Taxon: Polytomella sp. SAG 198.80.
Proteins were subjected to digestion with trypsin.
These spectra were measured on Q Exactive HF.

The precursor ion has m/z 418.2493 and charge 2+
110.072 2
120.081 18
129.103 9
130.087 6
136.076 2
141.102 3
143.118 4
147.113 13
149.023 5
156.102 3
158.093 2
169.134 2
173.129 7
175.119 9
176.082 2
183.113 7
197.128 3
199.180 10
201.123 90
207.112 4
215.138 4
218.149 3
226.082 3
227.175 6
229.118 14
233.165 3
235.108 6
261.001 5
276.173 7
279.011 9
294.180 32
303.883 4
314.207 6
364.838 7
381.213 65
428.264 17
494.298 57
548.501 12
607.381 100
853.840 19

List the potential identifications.
DILLYAK - 99%

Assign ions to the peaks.
147.113 y1, 218.149 y2, 381.213 y3, 494.298 y4, 607.381 y5, 229.118 b2, 129.103 y1-H2O, 130.087 y1-NH3, 201.123 a2, 314.207 a3, 199.180 internal IL-CO, 207.112 internal YA-CO, 227.175 internal IL, 235.108 internal YA, 136.076 immonium Y

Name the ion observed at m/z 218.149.
The identity of the m/z 218.149 peak is y2: the last 2 residues (AK), charge 1+.

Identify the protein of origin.
Exostosin GT47 domain-containing protein (PPAR00522_LOCUS15700, A0A7S0VG85, Polytomella parva), residues 289 to 295.

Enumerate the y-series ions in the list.
y1, y2, y3, y4 and y5.

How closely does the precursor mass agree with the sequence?
Theoretical m/z 418.2498; mass error -1.3 ppm.